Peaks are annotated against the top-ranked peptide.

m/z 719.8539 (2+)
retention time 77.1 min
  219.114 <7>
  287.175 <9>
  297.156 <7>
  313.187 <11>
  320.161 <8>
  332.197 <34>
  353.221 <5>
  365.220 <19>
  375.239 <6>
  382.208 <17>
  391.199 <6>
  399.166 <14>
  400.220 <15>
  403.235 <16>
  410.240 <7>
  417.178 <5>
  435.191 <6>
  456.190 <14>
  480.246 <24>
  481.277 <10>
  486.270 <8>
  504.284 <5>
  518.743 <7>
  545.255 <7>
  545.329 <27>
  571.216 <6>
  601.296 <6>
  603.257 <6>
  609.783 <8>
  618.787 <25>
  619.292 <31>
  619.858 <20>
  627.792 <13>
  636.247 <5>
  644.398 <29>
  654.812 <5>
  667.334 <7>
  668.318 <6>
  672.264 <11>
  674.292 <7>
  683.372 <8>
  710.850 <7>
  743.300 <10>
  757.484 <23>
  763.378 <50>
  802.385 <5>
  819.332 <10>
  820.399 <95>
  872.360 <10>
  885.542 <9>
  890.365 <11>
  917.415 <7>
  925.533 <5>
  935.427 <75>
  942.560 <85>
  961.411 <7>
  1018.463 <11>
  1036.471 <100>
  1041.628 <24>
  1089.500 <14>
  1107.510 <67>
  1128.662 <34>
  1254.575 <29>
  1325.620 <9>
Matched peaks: y3 +FAK (365.22); y4 +D (480.25); y6 +PW (763.38); y7 +G (820.40); y8 +D (935.43); y9 +T (1036.47); y9²⁺ (518.74); y10 +A (1107.51); y11 +F (1254.58); y11²⁺ (627.79); y12 +A (1325.62); b3 +LAF (332.20); b4 +A (403.24); b5 +T (504.28); y7-H2O (802.39); y8-H2O (917.42); y9-H2O (1018.46); y10-H2O (1089.50); y10-H2O²⁺ (545.26); y11-H2O²⁺ (618.79); b5-H2O (486.27); b6-H2O (601.30); a4 (375.24); precursor-H2O²⁺ (710.85); AF internal (219.11); FAT internal (320.16); AFAT internal (391.20); PWD internal (399.17); FATD internal (435.19); DGPW internal (456.19); y11-H2O²⁺ M+1 (619.29)
Proposed peptide: LAFATDGPWDFAK
Confidence: 0.99
Error: +0.3 ppm
Backbone bonds with an ion: 9 of 12
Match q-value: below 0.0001
Protein: Exonuclease domain-containing protein (XAT740_LOCUS16536, A0A814LJ70)
Residues: 199-211

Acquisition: Taxonomy: Adineta vaga. Cleaved with trypsin. Recorded on timsTOF Pro.